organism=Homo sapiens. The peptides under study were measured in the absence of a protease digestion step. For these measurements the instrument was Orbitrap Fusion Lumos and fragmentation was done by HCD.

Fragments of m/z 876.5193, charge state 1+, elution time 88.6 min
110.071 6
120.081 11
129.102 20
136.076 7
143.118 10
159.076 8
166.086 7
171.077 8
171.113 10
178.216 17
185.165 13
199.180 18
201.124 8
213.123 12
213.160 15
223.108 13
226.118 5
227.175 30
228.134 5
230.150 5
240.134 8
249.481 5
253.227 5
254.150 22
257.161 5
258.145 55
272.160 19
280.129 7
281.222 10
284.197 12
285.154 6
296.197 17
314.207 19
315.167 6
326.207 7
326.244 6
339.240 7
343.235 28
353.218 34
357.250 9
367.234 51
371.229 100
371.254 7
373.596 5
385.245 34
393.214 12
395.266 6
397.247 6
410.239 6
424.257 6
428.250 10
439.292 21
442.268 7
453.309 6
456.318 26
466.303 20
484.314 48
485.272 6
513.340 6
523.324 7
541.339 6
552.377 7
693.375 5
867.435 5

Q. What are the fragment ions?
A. 166.086 [y_1 +F] | 223.108 [y_2 +G] | 280.129 [y_3 +G] | 393.214 [y_4 +L] | 227.175 [b_2 +IL] | 314.207 [b_3 +S] | 385.245 [b_4 +A] | 484.314 [b_5 +V] | 367.234 [b_4-H2O] | 466.303 [b_5-H2O] | 199.180 [a_2] | 357.250 [a_4] | 456.318 [a_5] | 228.134 [internal LGG] | 240.134 [internal SAV-H2O] | 254.150 [internal LSA-H2O] | 258.145 [internal SAV] | 272.160 [internal LSA] | 284.197 [internal AVL] | 371.229 [internal LSAV] | 120.081 [immonium F]

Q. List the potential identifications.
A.
* ILSAVLGGF: 99%

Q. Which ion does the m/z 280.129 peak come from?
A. The ion observed at m/z 280.129 is y_3. It represents the last 3 residues (GGF), charge 1+.